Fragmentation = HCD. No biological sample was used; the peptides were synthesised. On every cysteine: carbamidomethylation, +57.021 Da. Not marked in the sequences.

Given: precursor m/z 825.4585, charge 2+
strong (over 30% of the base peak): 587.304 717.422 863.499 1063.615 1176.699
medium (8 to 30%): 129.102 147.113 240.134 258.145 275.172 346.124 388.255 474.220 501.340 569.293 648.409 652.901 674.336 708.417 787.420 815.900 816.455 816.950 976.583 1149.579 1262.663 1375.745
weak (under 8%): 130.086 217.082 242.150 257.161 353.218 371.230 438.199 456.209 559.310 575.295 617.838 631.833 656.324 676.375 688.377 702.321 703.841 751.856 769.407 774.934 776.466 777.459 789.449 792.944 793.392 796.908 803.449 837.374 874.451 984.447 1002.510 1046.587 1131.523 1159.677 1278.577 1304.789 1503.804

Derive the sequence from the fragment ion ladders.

Charge 2+ and m/z 825.4585 put the neutral mass of the precursor at 1648.902 Da.

We read the y series from the C-terminus, starting from water plus a proton (19.018):
y1 147.113: +128.095 = K
y2 275.172: +128.059 = Q
y3 388.255: +113.083 = L/I
y4 501.340: +113.085 = L/I
y5 648.409: +147.069 = F
y6 776.466: +128.057 = Q
y7 863.499: +87.033 = S
y8 976.583: +113.084 = L/I
y9 1063.615: +87.032 = S
y10 1176.699: +113.084 = L/I
y11 1304.789: +128.090 = K
End of the y ladder to MH+: 345.12 = a gap of unknown composition

b ions in order from the N-terminus, measured from a proton (1.007):
b2 217.082: +216.075 = a gap that fits D + T, or E + S (order open)
b3 346.124: +129.042 = E
b4 474.220: +128.096 = K
b5 587.304: +113.084 = L/I
b6 674.336: +87.032 = S
b7 787.420: +113.084 = L/I
b8 874.451: +87.031 = S
b9 1002.510: +128.059 = Q
b10 1149.579: +147.069 = F
b11 1262.663: +113.084 = L/I
b12 1375.745: +113.082 = L/I
b13 1503.804: +128.059 = Q
From: last b ion; to: whole peptide (MH+ - H2O); difference: 128.10 = K

The steps fix <216.075>EKLSLSQFLLQK, where a mass stands for residues that they leave open. L is written for L/I.

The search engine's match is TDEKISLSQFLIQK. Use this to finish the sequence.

216.075 Da is TD, whose residues add up to 216.075.
The whole peptide comes to 1648.904 Da, against 1648.902 measured.

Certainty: confident
Marked peaks: y(9)+ = 1063.615, y(12)++ = 717.422, b(5)+ = 587.304, y(10)+ = 1176.699, y(7)+ = 863.499, y(1)-H2O+ = 129.102, y(2)+ = 275.172, b(4)+ = 474.220, y(2)-NH3+ = 258.145, p-NH3++ = 816.950, y(11)++ = 652.901, y(3)+ = 388.255, p-H2O++ = 816.455, b(3)+ = 346.124, b(12)+ = 1375.745, y(8)+ = 976.583, b(7)+ = 787.420, b(11)+ = 1262.663, b(6)+ = 674.336, y(12)-H2O++ = 708.417, y(4)+ = 501.340, y(1)+ = 147.113, y(5)+ = 648.409, b(5)-H2O+ = 569.293, b(10)+ = 1149.579, y(6)+ = 776.466, y(2)-H2O+ = 257.161, b(4)-H2O+ = 456.209, b(7)-H2O+ = 769.407, b(2)+ = 217.082, b(9)+ = 1002.510, b(13)+ = 1503.804, b(8)+ = 874.451, y(3)-NH3+ = 371.230, b(10)++ = 575.295, a(5)+ = 559.310, b(11)++ = 631.833, b(12)++ = 688.377, b(6)-H2O+ = 656.324, y(13)++ = 774.934, y(11)+ = 1304.789, y(9)-NH3+ = 1046.587, y(10)-NH3+ = 1159.677, int. IQ = 242.150, y(1)-NH3+ = 130.086